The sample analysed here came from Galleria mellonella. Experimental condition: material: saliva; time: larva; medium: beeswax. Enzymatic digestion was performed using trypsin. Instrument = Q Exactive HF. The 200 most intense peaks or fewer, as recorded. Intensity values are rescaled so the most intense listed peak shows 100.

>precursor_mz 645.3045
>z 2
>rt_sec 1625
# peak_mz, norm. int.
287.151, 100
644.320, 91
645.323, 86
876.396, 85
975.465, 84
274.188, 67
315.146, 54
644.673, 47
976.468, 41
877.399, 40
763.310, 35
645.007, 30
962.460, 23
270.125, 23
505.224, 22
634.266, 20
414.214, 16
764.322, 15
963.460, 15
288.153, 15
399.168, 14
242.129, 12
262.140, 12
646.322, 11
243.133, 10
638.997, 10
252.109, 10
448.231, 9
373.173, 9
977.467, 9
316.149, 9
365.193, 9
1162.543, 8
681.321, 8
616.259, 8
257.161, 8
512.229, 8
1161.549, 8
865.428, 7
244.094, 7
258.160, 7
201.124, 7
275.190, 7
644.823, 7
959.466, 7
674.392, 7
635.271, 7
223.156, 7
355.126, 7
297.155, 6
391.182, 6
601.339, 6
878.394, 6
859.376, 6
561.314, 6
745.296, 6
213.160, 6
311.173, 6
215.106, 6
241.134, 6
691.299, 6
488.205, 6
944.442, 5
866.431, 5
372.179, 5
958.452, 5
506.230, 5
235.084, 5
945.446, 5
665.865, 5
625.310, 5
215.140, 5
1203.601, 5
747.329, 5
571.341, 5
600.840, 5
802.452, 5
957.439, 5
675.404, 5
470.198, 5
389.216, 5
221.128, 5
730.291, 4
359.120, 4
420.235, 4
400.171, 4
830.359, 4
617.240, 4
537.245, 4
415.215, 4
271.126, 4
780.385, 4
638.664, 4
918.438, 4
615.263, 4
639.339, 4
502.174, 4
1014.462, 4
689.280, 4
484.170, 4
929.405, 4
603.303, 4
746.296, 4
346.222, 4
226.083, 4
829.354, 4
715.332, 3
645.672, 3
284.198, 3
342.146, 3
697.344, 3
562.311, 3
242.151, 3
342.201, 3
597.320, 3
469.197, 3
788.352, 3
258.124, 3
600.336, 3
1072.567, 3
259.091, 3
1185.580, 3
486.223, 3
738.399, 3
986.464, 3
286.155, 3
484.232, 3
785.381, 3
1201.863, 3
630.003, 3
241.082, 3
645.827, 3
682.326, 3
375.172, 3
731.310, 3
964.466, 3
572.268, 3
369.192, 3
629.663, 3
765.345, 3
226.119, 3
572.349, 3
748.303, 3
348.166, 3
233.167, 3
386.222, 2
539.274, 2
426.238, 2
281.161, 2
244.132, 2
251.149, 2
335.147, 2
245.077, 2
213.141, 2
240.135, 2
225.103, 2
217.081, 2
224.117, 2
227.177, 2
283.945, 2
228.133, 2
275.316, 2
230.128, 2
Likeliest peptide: (+57.02)-AWVLEENEDK
How sure: 90%
Chemical formula: C56H84N14O21 | Precursor error: +0.7 ppm | Matched intensity: 44% | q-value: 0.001 | Protein: Basic juvenile hormone-suppressible protein 1 (LOC113509921, A0A6J1WF64) | Position in protein: 70-79 | Organism: Galleria mellonella | Stretches of unproven order: D9-K10
Peak assignments:
- internal-VL, 213.160
- internal-LE-CO, 215.140
- internal-ED-CO, 217.081
- internal-EN-H2O, 226.083
- internal-EE-H2O, 241.082
- internal-LE, 243.133
- internal-EN, 244.094
- y2-H2O, 244.132
- internal-ED, 245.077
- internal-WV-CO, 258.160
- internal-EE, 259.091
- y2, 262.140
- internal-WV, 286.155
- a2, 287.151
- a2 isotope, 288.153
- b2, 315.146
- b2 isotope, 316.149
- internal-VLE, 342.201
- internal-NED, 359.120
- internal-LEE, 372.179
- y3-H2O, 373.173
- a3, 386.222
- y3, 391.182
- b3, 414.214
- b3 isotope, 415.215
- internal-LEEN, 486.223
- y4-NH3, 488.205
- y4, 505.224
- y4 isotope, 506.230
- y9-H2O 2+, 572.268
- y5-H2O, 616.259
- y5-NH3, 617.240
- y5, 634.266
- y5 isotope, 635.271
- y6-H2O, 745.296
- y6-H2O isotope, 746.296
- y6, 763.310
- b6, 785.381
- y7-NH3, 859.376
- y7, 876.396
- y7 isotope, 877.399
- y8, 975.465
- y8 isotope, 976.468
- y8 2nd isotope, 977.467
- y9, 1161.549
- y9 isotope, 1162.543